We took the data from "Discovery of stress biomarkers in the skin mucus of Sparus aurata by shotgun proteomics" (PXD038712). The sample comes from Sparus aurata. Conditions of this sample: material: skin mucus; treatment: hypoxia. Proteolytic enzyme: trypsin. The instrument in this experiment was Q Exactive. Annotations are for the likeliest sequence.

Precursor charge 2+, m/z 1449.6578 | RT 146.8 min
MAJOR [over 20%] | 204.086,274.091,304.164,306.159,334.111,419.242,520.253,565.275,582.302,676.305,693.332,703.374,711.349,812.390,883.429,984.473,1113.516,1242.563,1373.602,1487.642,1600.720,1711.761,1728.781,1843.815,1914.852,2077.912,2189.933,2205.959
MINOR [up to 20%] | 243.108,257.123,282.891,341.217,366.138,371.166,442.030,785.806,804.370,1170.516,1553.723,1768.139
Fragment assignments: 1487.642 is y12+, 1843.815 is y15+, 2077.912 is y17+, 1728.781 is y14+, 582.302 is y4+, 1242.563 is y10+, 1600.720 is y13+, 1373.602 is y11+, 812.390 is y6+, 1113.516 is y9+, 676.305 is b6-NH3+, 883.429 is y7+, 306.159 is y2+, 711.349 is y5+, 1711.761 is y14-NH3+, 2205.959 is y18+, 304.164 is b3+, 419.242 is y3+, 565.275 is b5+, 693.332 is b6+, 804.370 is b7-NH3+, 371.166 is int(NQQ), 243.108 is int(NQ), 1170.516 is b10+, 257.123 is int(QQ)
What it could be:
#1 VGFFNQQYADQLNMEETATEYLMR	99%
Formula: C127H188N32O42S2
Intensity explained: 68%
Backbone bonds with an ion: 17 of 23
Order not shown by the fragments: V1-F3, F4-N5, Y8-A9, E16-T17, M23-R24